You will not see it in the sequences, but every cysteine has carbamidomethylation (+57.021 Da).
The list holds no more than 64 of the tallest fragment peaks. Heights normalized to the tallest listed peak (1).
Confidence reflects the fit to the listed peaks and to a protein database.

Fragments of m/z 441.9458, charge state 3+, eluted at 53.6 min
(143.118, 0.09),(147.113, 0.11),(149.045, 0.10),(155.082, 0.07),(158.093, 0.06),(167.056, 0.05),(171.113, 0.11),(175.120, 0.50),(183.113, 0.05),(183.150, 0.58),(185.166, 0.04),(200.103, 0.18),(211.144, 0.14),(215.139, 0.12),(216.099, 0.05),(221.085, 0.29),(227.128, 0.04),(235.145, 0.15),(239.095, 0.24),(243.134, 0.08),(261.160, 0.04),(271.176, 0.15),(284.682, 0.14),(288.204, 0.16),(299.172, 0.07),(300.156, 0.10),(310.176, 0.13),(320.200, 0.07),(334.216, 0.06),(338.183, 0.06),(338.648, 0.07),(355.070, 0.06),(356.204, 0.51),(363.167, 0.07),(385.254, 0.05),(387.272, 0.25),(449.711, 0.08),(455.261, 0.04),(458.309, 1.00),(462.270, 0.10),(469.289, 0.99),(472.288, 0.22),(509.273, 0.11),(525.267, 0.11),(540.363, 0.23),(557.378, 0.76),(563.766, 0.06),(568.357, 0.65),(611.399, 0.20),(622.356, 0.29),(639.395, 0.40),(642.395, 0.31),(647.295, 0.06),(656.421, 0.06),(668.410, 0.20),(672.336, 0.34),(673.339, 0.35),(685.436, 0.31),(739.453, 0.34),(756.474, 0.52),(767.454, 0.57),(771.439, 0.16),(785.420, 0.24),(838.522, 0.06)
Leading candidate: RAQIVAQVAVIR (confident, 99%)
Monoisotopic mass: 1322.8147 Da | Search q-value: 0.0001 | From protein: NAD(P)-binding domain-containing protein (CHLRE_06g274650v5, A0A2K3DNJ3) | Protein positions: 598-609 | Precursor neutral mass: 1322.816 Da
Explained peaks: 143.118 -> int. VA-CO | 158.093 -> y1-NH3 | 171.113 -> int. VA | 175.120 -> y1 | 200.103 -> int. AQ | 235.145 -> b4(2+) | 271.176 -> y2-NH3 | 284.682 -> b5(2+) | 288.204 -> y2 | 299.172 -> int. VAQ | 320.200 -> b6(2+) | 356.204 -> b3 | 387.272 -> y3 | 458.309 -> y4 | 469.289 -> b4 | 540.363 -> a5 | 557.378 -> y5 | 568.357 -> b5 | 611.399 -> a6 | 639.395 -> b6 | 668.410 -> y6-NH3 | 685.436 -> y6 | 739.453 -> y7-NH3 | 756.474 -> y7 | 767.454 -> b7 | 838.522 -> y8-NH3

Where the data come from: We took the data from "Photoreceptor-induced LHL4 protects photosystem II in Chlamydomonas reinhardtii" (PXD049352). Species sampled: Chlamydomonas reinhardtii. Mildly lysed cells crosslinked with DMTMM, thylakoids purified and separated by BN-PAGE; LHL4 bands excised, re-crosslinked, in-gel digested; 180 min LC gradient, Orbitrap Exploris 480, stepped HCD, charge 3-8. Protease: trypsin. Mass spectrometer used: Orbitrap Exploris 480.